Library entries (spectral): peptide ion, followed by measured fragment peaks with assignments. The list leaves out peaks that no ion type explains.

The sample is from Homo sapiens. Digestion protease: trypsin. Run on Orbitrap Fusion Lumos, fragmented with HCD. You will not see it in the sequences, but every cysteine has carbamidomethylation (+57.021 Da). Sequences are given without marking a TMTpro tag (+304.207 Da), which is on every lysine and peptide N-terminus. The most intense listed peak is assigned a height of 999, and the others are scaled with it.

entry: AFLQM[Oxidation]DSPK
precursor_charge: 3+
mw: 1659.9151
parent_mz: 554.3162
m_z: [120.081,274.690,305.214,350.101,376.252,451.320,495.325,523.320,548.373,608.409,635.404,636.404,732.421,736.467,764.462]
relInt: [79,271,156,54,284,558,83,875,999,89,135,589,59,49,347]
ann: ["F immonium","y2 2+","cleaved tag","internal M[Oxidation]DS","b1","y1","a2","b2","y2","a3","y3","b3","y4-H2O","a4","b4"]
P(correct): 90%

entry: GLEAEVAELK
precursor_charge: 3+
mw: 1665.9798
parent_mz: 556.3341
m_z: [173.092,201.087,300.155,305.214,362.236,447.325,451.320,475.320,564.404,604.363,675.400,675.437,693.447,764.484,776.447,804.442,903.510,974.547,1103.588,1104.590]
relInt: [59,184,30,64,46,25,767,125,371,458,403,36,184,171,75,999,107,59,28,32]
ann: ["internal EA-CO","internal EA","internal AEV","cleaved tag","b1","a2","y1","b2","y2","b3","b4","y3-H2O","y3","y4","a5","b5","b6","b7","b8","b8 13C"]
P(correct): 99%

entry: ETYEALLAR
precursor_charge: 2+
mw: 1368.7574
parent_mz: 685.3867
m_z: [136.076,157.109,158.093,175.119,229.130,246.156,305.215,342.214,359.240,364.151,394.161,406.263,434.258,465.198,472.325,535.306,543.362,672.405,676.382,698.369,799.417,827.412,835.468,898.449,936.516,983.537,1011.533,1124.617]
relInt: [57,51,123,837,140,134,93,126,150,47,65,65,328,57,74,187,660,79,134,252,60,545,199,999,653,59,697,159]
ann: ["Y immonium","y1-H2O","y1-NH3","y1","y2-NH3","y2","cleaved tag","y3-NH3","y3","internal YEA","internal TYE","a1","b1","internal TYEA","y4","b2","y5","y6","p-H2O 2+","b3","a4","b4","y7","b5","y8","a6","b6","b7"]
P(correct): 99%

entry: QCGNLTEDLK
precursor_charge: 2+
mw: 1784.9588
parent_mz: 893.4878
m_z: [305.214,405.278,433.273,451.320,564.405,565.309,593.305,650.326,679.432,736.374,764.369,790.465,808.475,849.459,877.453,884.482,884.975,891.514,909.522,960.490,978.501,1022.605,1089.534,1107.544,1136.649,1193.672,1204.561,1205.544,1222.571,1307.659,1335.657,1353.698]
relInt: [267,120,564,548,757,95,232,126,346,64,406,34,255,131,406,215,349,33,359,40,280,158,38,289,93,190,38,92,999,46,302,372]
ann: ["cleaved tag","a1","b1","y1","y2","a2","b2","b3","y3","a4","b4","y4-H2O","y4","a5","b5","p-H2O 2+","p-NH3 2+","y5-H2O","y5","b6-H2O","b6","y6","b7-H2O","b7","y7","y8","b8-H2O","b8-NH3","b8","a9","b9","y9"]
P(correct): 99%